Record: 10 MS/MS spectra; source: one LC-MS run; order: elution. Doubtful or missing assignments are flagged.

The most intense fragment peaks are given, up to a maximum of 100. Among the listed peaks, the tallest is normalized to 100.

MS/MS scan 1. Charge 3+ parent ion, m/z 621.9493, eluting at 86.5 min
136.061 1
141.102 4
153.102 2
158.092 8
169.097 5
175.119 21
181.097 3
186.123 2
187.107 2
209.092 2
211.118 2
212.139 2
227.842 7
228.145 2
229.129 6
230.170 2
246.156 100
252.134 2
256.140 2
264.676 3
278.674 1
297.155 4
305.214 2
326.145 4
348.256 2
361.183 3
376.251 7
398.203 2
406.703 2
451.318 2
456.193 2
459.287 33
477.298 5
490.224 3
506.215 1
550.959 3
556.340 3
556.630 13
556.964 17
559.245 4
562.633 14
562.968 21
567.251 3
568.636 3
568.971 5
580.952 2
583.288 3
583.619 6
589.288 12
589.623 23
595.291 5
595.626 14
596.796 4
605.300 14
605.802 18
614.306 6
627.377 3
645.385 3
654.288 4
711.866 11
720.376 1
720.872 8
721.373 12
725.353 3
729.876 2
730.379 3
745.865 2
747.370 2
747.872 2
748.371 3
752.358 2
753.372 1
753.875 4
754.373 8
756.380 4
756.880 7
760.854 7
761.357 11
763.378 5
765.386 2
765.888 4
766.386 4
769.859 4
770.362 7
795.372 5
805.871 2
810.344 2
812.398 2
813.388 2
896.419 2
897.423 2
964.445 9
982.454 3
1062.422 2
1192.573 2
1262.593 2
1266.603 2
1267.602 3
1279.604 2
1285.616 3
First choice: [TMTpro]-AT[Phospho]PAQTPRS[Phospho]EDAR - very likely; [TMTpro]-AT[Phospho]PAQT[Phospho]PRSEDAR - long shot
Localization is not certain.
Fragment assignments (first sequence): y1 at 175.119; y2 at 246.156; y3 at 361.183; y3²⁺ at 181.097; y4 at 490.224; y8²⁺ at 506.215; y11²⁺ at 654.288; b1 at 376.251; b4 at 725.353; y1-NH3 at 158.092; y2-H2O at 228.145; y2-NH3 at 229.129; y5-H3PO4 at 559.245; y7-H3PO4 at 812.398; y7-H3PO4²⁺ at 406.703; y11-H3PO4²⁺ at 605.300; b2-H3PO4 at 459.287; b3-H3PO4 at 556.340; b4-H3PO4 at 627.377; b11-H3PO4²⁺ at 760.854; a1 at 348.256; precursor-H3PO4³⁺ at 589.288; internal PAQ at 297.155; internal PAQT at 398.203; whole tag at 305.214; precursor-H3PO4³⁺ 13C at 589.623; y11-H3PO4²⁺ 13C at 605.802; b11-H3PO4²⁺ 13C at 761.357

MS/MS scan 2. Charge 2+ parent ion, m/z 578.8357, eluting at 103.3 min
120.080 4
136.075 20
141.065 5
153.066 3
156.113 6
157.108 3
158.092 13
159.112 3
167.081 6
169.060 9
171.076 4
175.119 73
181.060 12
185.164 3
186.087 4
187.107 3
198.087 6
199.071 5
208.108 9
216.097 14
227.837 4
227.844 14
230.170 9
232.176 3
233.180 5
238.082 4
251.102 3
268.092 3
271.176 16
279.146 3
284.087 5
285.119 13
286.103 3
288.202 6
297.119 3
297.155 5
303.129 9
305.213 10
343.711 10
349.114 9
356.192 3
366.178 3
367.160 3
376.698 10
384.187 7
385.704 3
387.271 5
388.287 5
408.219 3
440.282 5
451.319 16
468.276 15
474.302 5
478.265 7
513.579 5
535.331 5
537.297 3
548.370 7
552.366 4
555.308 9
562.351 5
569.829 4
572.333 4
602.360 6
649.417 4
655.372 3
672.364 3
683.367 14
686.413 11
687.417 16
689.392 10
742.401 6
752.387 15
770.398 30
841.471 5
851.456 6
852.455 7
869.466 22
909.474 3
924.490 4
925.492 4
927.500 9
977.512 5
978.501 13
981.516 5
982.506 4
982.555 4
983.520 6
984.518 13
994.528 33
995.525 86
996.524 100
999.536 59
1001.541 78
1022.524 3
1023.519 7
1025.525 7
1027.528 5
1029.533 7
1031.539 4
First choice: [TMTpro]-YSQSVIR - near certain
Fragment assignments: y1 at 175.119; y2 at 288.202; y3 at 387.271; y4 at 474.302; y5 at 602.360; y6 at 689.392; b1 at 468.276; b2 at 555.308; b3 at 683.367; b4 at 770.398; b5 at 869.466; b6 at 982.555; y1-H2O at 157.108; y1-NH3 at 158.092; y2-NH3 at 271.176; y6-NH3 at 672.364; b2-H2O at 537.297; b4-H2O at 752.387; b5-H2O at 851.456; a1 at 440.282; a3 at 655.372; a4 at 742.401; a5 at 841.471; precursor-H2O²⁺ at 569.829; internal SQS-H2O at 285.119; internal SQS at 303.129; Imm-Y at 136.075; whole tag at 305.213

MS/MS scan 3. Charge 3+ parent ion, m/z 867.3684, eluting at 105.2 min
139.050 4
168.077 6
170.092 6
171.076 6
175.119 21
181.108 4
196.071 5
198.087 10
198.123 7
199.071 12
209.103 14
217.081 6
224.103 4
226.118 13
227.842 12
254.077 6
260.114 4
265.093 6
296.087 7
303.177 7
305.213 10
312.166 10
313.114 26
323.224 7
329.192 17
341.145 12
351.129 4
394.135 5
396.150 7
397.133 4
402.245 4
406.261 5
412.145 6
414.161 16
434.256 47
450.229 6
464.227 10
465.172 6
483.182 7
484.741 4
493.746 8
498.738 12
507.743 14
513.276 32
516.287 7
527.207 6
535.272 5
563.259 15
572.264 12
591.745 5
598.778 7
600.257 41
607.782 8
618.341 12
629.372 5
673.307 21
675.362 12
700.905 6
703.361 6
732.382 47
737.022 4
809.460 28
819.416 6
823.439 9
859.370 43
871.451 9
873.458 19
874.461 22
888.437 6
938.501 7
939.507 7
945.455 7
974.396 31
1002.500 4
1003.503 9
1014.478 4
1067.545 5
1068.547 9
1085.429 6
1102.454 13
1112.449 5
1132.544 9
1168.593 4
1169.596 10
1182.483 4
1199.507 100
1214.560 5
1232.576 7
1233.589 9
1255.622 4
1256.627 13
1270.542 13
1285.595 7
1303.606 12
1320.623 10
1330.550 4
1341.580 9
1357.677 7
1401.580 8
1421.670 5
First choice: [TMTpro]-EPSGGSS[Phospho]GSEAAPQDGEC[Carbamidomethyl]PSPGR - likely; [TMTpro]-EPSGGSSGS[Phospho]EAAPQDGEC[Carbamidomethyl]PSPGR - long shot; [TMTpro]-EPSGGS[Phospho]SGSEAAPQDGEC[Carbamidomethyl]PSPGR - long shot
Localization is not certain.
Fragment assignments (first sequence): y1 at 175.119; y3 at 329.192; y5 at 513.276; y6 at 673.307; y8 at 859.370; y9 at 974.396; y10 at 1102.454; y11 at 1199.507; y11²⁺ at 600.257; y12 at 1270.542; y13 at 1341.580; b1 at 434.256; b3 at 618.341; b4 at 675.362; b5 at 732.382; b6 at 819.416; b11 at 1330.550; b12 at 1401.580; y3-NH3 at 312.166; y10-NH3 at 1085.429; y11-NH3 at 1182.483; y11-NH3²⁺ at 591.745; b7-H3PO4 at 888.437; b8-H3PO4 at 945.455; b9-H2O at 1112.449; b11-H3PO4 at 1232.576; b12-H3PO4 at 1303.606; a1 at 406.261; internal PQ-CO at 198.123; internal SE-H2O at 199.071; internal SE at 217.081; internal PQ at 226.118; internal PQD at 341.145; internal PQDGE at 527.207; whole tag at 305.213; b11-H3PO4 13C at 1233.589

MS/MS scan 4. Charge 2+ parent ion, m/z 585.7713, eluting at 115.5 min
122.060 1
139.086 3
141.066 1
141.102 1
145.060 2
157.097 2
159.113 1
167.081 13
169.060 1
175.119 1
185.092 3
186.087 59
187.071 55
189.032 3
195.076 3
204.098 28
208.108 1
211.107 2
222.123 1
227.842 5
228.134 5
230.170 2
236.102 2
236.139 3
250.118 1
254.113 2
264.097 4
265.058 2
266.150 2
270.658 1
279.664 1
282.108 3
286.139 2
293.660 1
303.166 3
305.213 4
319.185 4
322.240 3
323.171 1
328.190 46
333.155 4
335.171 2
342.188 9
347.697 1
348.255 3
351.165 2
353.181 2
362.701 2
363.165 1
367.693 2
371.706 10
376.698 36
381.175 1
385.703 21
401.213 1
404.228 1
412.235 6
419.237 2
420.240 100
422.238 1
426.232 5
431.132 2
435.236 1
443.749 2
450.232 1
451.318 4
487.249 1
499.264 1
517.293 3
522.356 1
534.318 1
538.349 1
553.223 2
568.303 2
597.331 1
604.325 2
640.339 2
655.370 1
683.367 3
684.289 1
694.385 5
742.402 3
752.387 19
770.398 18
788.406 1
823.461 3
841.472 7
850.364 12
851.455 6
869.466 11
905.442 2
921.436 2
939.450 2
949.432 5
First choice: [TMTpro]-DPS[Phospho]PSVQG - near certain
Fragment assignments: y2 at 204.098; y3 at 303.166; y5 at 487.249; b1 at 420.240; b2 at 517.293; b3 at 684.289; y2-H2O at 186.087; y2-NH3 at 187.071; y3-NH3 at 286.139; b4-H3PO4 at 683.367; b5-H3PO4 at 770.398; b5-H2O at 850.364; b6-H3PO4 at 869.466; b6-H2O at 949.432; whole tag at 305.213

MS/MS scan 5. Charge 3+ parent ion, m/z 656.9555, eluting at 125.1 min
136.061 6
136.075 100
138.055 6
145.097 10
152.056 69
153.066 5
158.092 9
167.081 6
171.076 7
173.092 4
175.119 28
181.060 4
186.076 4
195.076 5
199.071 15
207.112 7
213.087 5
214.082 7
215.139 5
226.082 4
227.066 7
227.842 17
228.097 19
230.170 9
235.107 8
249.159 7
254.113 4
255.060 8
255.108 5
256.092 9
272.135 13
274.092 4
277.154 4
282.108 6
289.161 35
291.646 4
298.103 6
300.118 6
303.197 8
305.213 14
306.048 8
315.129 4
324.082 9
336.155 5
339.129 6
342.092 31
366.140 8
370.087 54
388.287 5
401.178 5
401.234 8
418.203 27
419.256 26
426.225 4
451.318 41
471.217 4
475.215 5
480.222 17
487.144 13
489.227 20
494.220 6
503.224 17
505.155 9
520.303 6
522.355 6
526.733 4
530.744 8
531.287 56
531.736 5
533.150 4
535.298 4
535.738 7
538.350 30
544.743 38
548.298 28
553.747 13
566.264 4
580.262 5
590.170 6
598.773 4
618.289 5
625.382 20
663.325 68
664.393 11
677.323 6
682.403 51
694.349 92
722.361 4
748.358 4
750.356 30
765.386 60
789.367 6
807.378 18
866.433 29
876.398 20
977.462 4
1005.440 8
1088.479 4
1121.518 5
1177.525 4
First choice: [TMTpro]-NEDSGS[Phospho]ETAYLENR - near certain
Fragment assignments: y1 at 175.119; y2 at 289.161; y3 at 418.203; y4 at 531.287; y5 at 694.349; y6 at 765.386; y7 at 866.433; b1 at 419.256; b2 at 548.298; b3 at 663.325; b4 at 750.356; b5 at 807.378; y1-NH3 at 158.092; y2-NH3 at 272.135; y3-NH3 at 401.178; y5-NH3 at 677.323; y6-NH3 at 748.358; y8-H2O at 977.462; y10-H3PO4 at 1121.518; b5-H2O at 789.367; b6-H3PO4 at 876.398; b7-H3PO4 at 1005.440; b9-H3PO4 at 1177.525; a2 at 520.303; a4 at 722.361; internal TA-CO at 145.097; internal TA at 173.092; internal AY-CO at 207.112; internal AY at 235.107; internal YL-CO at 249.159; internal YL at 277.154; internal TAY at 336.155; Imm-Y at 136.075; whole tag at 305.213

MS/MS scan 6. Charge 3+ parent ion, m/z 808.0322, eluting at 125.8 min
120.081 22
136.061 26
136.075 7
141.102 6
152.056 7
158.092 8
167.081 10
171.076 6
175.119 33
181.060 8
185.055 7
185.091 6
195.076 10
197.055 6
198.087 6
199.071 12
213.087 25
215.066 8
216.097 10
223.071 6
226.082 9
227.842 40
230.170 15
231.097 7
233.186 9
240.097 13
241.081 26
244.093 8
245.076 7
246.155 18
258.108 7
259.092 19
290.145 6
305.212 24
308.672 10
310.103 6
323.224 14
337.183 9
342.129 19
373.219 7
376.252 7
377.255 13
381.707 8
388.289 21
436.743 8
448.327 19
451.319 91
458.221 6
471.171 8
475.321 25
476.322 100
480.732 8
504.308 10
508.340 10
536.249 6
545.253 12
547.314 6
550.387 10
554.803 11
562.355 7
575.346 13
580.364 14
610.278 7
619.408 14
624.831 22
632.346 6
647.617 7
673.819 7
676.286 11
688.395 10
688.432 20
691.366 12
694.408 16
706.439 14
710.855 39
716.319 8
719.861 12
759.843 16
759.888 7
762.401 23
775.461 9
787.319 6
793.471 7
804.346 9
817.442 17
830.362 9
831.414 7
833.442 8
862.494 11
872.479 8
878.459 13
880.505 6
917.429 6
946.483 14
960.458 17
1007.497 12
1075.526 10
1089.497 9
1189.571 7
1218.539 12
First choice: [TMTpro]-GISSDNES[Phospho]VASC[Carbamidomethyl]NS[Phospho]VK[TMTpro] - toss-up; [TMTpro]-GISSDNESVAS[Phospho]C[Carbamidomethyl]NS[Phospho]VK[TMTpro] - toss-up
Localization is not certain.
Fragment assignments (first sequence): y1 at 451.319; y2 at 550.387; b2 at 475.321; b3 at 562.355; b6 at 878.459; b7 at 1007.497; y3-H3PO4 at 619.408; whole tag at 305.212

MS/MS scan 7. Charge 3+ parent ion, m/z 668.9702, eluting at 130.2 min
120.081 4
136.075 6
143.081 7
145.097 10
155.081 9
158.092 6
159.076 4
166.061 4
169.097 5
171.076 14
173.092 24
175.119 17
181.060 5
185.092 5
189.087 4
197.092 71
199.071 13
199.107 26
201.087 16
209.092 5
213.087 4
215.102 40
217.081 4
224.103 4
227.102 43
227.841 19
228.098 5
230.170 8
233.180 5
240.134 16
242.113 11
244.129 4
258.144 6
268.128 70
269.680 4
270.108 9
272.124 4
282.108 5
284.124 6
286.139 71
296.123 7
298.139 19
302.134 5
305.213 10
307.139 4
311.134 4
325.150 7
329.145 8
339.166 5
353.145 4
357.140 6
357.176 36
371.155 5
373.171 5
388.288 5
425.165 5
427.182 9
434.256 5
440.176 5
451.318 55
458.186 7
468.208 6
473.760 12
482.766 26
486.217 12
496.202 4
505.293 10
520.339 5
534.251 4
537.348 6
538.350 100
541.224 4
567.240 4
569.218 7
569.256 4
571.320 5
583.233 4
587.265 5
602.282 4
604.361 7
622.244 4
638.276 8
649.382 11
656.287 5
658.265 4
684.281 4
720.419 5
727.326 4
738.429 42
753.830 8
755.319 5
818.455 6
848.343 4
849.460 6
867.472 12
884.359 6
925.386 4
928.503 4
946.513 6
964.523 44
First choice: [Acetyl]-ATAAETS[Phospho]ASEPEAESK[TMTpro] - toss-up; [Acetyl]-ATAAETSAS[Phospho]EPEAESK[TMTpro] - toss-up
Localization is not certain.
Fragment assignments (first sequence): y1 at 451.318; y2 at 538.350; y2²⁺ at 269.680; y4 at 738.429; y5 at 867.472; y6 at 964.523; y6²⁺ at 482.766; b2 at 215.102; b3 at 286.139; b4 at 357.176; b5 at 486.217; b6 at 587.265; y2-H2O at 520.339; y3-H2O at 649.382; y4-H2O at 720.419; y5-H2O at 849.460; y6-H2O at 946.513; y6-H2O²⁺ at 473.760; b2-H2O at 197.092; b3-H2O at 268.128; b4-H2O at 339.166; b5-H2O at 468.208; b6-H2O at 569.256; b7-H3PO4 at 656.287; b8-H3PO4 at 727.326; a3 at 258.144; internal AA at 143.081; internal TA-CO at 145.097; internal TA-H2O at 155.081; internal AS at 159.076; internal TA at 173.092; internal SE-CO at 189.087; internal SE-H2O at 199.071; internal EP-CO at 199.107; internal AE at 201.087; internal EP-H2O at 209.092; internal SE at 217.081; internal EP at 227.102; internal TAA at 244.129; internal AAE at 272.124; internal AET-H2O at 284.124; internal PEA at 298.139; internal AET at 302.134; internal TAAE at 373.171; internal EPEA at 427.182; whole tag at 305.213

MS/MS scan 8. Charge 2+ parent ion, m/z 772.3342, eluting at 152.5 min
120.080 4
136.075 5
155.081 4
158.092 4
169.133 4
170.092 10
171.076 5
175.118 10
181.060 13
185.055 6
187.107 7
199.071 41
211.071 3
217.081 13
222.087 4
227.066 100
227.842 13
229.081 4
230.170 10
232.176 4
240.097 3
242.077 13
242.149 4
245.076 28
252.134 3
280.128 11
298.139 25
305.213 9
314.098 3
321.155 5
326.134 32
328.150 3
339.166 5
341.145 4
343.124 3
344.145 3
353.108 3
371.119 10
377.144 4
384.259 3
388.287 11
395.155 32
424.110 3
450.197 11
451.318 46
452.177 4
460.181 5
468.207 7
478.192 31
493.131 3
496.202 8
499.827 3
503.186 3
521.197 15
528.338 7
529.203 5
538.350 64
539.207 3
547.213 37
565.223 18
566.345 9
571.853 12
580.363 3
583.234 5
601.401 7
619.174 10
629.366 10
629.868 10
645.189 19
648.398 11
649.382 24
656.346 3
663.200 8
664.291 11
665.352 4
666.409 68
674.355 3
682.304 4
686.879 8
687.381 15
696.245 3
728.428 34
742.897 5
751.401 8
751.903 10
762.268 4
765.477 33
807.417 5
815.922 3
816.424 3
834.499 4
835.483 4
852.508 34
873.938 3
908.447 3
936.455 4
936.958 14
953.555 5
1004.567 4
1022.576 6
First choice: [Acetyl]-S[Phospho]DVS[Phospho]TSVQSK[TMTpro] - near certain
Fragment assignments: y1 at 451.318; y2 at 538.350; y3 at 666.409; y4 at 765.477; y5 at 852.508; y6 at 953.555; b3 at 424.110; y3-H2O at 648.398; y3-NH3 at 649.382; y5-H2O at 834.499; y5-NH3 at 835.483; y7-H3PO4 at 1022.576; b2-H3PO4 at 227.066; b3-H3PO4 at 326.134; b4-H3PO4 at 493.131; whole tag at 305.213

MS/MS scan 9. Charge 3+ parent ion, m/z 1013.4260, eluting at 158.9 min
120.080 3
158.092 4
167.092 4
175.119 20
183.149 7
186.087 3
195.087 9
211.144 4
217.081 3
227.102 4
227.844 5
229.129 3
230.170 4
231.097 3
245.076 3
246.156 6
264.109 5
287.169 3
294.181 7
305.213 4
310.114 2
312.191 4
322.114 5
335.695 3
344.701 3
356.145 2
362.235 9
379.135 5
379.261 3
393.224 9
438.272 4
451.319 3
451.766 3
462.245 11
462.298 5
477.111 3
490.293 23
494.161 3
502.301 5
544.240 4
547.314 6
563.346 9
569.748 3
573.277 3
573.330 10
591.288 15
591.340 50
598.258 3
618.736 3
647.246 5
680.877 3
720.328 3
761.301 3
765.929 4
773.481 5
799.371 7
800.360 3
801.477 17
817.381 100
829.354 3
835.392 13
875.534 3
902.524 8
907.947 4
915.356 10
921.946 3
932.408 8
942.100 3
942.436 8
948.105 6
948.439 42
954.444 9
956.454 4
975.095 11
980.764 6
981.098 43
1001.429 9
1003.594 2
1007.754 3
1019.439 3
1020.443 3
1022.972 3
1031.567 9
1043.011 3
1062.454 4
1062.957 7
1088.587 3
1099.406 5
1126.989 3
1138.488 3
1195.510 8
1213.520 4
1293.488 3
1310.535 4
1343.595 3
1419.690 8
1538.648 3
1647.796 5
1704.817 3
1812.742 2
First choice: [TMTpro]-GQTPLTEGSEDLDGHS[Phospho]DPEES[Phospho]FAR - near certain
Fragment assignments: y1 at 175.119; y2 at 246.156; y3 at 393.224; y7 at 915.356; b1 at 362.235; b2 at 490.293; b3 at 591.340; b5 at 801.477; b6 at 902.524; b7 at 1031.567; b8 at 1088.587; b11 at 1419.690; b13 at 1647.796; b14 at 1704.817; b17²⁺ at 1062.454; y1-NH3 at 158.092; y2-NH3 at 229.129; y4-H3PO4 at 462.245; y5-H3PO4 at 591.288; y6-H3PO4 at 720.328; y7-H3PO4 at 817.381; y8-H3PO4 at 932.408; y9-H3PO4 at 1099.406; y10-H3PO4²⁺ at 618.736; y11-H3PO4 at 1293.488; y11-H3PO4²⁺ at 647.246; y13-H3PO4²⁺ at 761.301; b3-H2O at 573.330; a2 at 462.298; a3 at 563.346; a5 at 773.481; precursor-H3PO4³⁺ at 980.764; precursor-NH3³⁺ at 1007.754; internal GH-CO at 167.092; internal PL-CO at 183.149; internal GH at 195.087; internal PL at 211.144; internal SE at 217.081; internal PE at 227.102; internal TE at 231.097; internal ED at 245.076; internal TPL-H2O at 294.181; internal DGH at 310.114; internal TPL at 312.191; internal PEE at 356.145; internal DGHS[Phospho] at 477.111; Imm-F at 120.080; whole tag at 305.213; b17²⁺ 13C at 1062.957

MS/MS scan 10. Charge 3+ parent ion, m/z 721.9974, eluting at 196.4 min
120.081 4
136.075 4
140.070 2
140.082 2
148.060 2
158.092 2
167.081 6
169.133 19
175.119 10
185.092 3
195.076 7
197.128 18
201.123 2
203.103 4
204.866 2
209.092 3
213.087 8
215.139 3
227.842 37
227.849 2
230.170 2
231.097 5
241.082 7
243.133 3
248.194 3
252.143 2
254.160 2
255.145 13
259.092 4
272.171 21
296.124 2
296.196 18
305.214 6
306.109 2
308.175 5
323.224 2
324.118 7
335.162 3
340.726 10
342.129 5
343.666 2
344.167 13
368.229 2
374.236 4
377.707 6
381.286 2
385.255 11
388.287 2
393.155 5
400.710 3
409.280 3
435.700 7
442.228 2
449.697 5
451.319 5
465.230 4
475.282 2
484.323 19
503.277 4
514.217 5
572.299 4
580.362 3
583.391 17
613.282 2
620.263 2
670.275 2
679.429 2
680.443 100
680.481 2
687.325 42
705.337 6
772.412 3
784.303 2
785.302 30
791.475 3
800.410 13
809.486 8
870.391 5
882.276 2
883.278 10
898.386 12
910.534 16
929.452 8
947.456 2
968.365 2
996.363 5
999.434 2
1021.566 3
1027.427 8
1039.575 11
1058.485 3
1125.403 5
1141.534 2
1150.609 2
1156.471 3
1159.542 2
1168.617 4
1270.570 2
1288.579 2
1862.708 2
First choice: [TMTpro]-S[Phospho]ES[Phospho]DLEETEPVVIPR - near certain
Fragment assignments: y1 at 175.119; y2 at 272.171; y3 at 385.255; y4 at 484.323; y5 at 583.391; y6 at 680.443; y6²⁺ at 340.726; y7 at 809.486; y8 at 910.534; y9 at 1039.575; y10 at 1168.617; b4 at 883.278; b5 at 996.363; b6 at 1125.403; y1-NH3 at 158.092; y2-H2O at 254.160; y2-NH3 at 255.145; y3-NH3 at 368.229; y7-H2O at 791.475; y9-H2O at 1021.566; y10-H2O at 1150.609; b2-H3PO4 at 503.277; b3-H3PO4 at 670.275; b4-H3PO4 at 785.302; b5-H3PO4 at 898.386; b6-H3PO4 at 1027.427; b7-H3PO4 at 1156.471; a5 at 968.365; internal PV-CO at 169.133; internal PV at 197.128; internal ET-CO at 203.103; internal ET-H2O at 213.087; internal LE-CO at 215.139; internal ET at 231.097; internal EE-H2O at 241.082; internal LE at 243.133; internal EE at 259.092; internal PVV at 296.196; internal PVVI at 409.280; whole tag at 305.214

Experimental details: This one is from Homo sapiens. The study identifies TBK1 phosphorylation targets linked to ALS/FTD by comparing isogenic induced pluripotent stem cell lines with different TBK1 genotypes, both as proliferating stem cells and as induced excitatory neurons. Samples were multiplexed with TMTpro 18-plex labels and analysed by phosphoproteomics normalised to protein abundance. The sample: method: TMTpro 18-plex, Orbitrap HCD MS2. Peptides were produced with trypsin as the protease. Fragmentation type: HCD.